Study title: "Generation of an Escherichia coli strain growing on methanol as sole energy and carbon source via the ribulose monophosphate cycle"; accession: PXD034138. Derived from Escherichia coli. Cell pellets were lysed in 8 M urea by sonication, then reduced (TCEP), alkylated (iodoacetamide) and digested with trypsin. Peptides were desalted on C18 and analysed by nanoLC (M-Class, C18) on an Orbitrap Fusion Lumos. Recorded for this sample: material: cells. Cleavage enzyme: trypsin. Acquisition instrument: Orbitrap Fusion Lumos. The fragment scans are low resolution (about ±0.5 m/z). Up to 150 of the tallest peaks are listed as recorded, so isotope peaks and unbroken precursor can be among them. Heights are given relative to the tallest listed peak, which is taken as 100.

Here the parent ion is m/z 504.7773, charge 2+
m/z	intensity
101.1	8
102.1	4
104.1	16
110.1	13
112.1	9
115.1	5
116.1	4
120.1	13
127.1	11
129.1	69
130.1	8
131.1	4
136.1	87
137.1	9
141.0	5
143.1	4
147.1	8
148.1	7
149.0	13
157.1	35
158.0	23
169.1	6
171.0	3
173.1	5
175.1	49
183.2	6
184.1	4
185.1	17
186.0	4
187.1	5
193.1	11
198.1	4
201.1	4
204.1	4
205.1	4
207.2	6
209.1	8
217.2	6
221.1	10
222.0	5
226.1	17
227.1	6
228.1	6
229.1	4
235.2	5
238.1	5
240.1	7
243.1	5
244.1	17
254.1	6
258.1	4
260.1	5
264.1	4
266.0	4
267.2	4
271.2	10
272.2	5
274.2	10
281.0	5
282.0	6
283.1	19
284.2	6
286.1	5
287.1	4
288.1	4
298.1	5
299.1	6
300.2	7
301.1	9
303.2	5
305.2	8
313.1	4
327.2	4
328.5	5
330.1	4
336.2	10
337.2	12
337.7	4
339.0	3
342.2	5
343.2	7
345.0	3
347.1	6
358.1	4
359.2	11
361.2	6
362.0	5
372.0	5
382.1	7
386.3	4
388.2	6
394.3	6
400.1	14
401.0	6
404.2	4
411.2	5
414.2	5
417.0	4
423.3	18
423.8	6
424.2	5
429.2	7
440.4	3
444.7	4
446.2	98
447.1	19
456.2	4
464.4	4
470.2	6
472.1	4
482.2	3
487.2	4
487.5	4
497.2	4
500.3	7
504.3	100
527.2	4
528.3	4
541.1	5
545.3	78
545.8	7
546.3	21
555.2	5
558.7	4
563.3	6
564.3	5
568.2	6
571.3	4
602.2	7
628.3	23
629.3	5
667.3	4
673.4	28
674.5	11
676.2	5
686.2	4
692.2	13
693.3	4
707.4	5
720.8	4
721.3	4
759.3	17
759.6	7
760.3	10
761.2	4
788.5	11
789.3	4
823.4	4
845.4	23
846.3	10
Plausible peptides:
1) YGDKVSALR	99%
Explained intensity: 29%
Bonds covered: 8 of 8
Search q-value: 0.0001
From protein: Adenylosuccinate lyase (purB, P0AB89)
Precursor neutral mass: 1007.540 Da
Order taken from the database: none
Peak identities: 157.1 y1-H2O; 175.1 y1; 193.1 a2; 221.1 b2; 271.2 y2-NH3; 288.1 y2; 336.2 b3; 337.2 y6²⁺; 359.2 y3; 423.3 y8²⁺; 446.2 y4; 545.3 y5; 563.3 b5; 673.4 y6; 674.5 y6 M+1; 721.3 b7; 788.5 y7; 789.3 y7 M+1; 845.4 y8; 846.3 y8 M+1